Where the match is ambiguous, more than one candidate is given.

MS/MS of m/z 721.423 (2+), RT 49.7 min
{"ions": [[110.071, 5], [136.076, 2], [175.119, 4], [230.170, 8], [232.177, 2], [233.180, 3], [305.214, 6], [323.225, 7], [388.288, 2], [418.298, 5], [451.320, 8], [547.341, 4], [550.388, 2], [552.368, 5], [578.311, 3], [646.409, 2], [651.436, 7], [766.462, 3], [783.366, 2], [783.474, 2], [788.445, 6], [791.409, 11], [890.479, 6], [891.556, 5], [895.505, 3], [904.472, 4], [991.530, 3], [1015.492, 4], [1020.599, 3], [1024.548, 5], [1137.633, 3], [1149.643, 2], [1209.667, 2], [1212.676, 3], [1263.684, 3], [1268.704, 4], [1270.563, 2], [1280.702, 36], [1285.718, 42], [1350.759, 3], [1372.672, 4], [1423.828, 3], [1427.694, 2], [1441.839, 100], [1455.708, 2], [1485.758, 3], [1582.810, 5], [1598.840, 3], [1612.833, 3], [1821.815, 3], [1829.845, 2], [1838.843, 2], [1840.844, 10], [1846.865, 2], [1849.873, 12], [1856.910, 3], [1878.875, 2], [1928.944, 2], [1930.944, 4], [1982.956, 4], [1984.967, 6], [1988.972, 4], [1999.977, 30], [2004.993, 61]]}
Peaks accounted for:
mz,ion
451.32,y1+
552.37,y2+
651.44,y3+
766.46,y4+
895.51,y5+
1024.55,y6+
418.30,b1+
547.34,b2+
791.41,b4+
890.48,b5+
991.53,b6+
1441.84,precursor+
305.21,tag ion
Matches:
- [+304.2071]-LEEDVTK[+304.2071] [high]
Calculated monoisotopic mass: 1440.8321 Da
Matched intensity: 33%
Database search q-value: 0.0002
Source protein: N-acyl-phosphatidylethanolamine-hydrolyzing phospholipase D (Napepld, Q769K2)
Residues: 50-56
Order not shown by the fragments: none

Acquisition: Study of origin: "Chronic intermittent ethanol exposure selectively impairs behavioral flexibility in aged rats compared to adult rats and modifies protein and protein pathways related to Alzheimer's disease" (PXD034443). Organism: Rattus norvegicus. Sample conditions: material: hippocampus; time: young adult (8 weeks old at start); tmt mix: ethanol gavage and water gavage rats; fraction: 17. Protease for the digest: trypsin. Acquired on Q Exactive HF.